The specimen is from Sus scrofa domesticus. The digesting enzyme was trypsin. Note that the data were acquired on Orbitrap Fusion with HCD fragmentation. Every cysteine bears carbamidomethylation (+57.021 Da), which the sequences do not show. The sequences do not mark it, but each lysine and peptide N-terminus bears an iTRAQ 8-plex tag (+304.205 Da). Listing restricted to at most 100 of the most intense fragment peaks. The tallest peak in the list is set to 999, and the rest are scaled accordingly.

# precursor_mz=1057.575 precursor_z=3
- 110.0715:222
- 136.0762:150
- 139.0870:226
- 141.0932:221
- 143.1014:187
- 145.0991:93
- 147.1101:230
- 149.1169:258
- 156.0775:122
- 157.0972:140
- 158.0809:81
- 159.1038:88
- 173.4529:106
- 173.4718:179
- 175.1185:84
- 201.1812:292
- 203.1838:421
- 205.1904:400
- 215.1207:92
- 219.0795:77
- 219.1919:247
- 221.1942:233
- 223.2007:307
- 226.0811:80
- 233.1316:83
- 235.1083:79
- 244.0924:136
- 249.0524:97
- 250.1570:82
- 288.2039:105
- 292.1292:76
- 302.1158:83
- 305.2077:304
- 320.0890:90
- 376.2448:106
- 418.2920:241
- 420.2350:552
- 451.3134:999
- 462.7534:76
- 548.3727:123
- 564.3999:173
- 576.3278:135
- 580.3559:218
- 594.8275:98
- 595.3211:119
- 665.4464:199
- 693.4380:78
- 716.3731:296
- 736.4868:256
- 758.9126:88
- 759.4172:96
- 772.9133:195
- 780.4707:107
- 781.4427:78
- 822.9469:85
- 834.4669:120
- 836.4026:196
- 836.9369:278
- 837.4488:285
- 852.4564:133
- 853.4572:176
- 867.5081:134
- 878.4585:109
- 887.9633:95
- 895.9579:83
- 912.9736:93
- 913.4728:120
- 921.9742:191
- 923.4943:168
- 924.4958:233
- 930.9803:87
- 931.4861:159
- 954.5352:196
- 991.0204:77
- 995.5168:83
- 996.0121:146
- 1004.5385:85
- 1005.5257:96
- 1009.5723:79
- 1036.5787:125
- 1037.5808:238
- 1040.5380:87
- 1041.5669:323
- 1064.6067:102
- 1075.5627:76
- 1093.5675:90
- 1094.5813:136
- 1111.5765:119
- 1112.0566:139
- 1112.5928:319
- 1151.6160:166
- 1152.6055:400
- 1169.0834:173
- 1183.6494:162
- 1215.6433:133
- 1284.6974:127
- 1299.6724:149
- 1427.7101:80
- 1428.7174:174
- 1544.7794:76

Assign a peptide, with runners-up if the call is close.
DGVLLRDDENLQTSFVDNVATLK
Confidence in the match: 0.99

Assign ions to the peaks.
b1: 420.2350
y1: 451.3134
y2: 564.3999
b3: 576.3278
b8++: 594.8275
y3: 665.4464
b10++: 716.3731
y4: 736.4868
b11++: 772.9133
b12++: 836.9369
b13-H2O++: 878.4585
b14-H2O++: 921.9742
b14++: 930.9803
b14++ isotope: 931.4861
b15-H2O++: 995.5168
b15-NH3++: 996.0121
y16-H2O++: 1040.5380
y7: 1064.6067
b17++: 1111.5765
b9-H2O: 1299.6724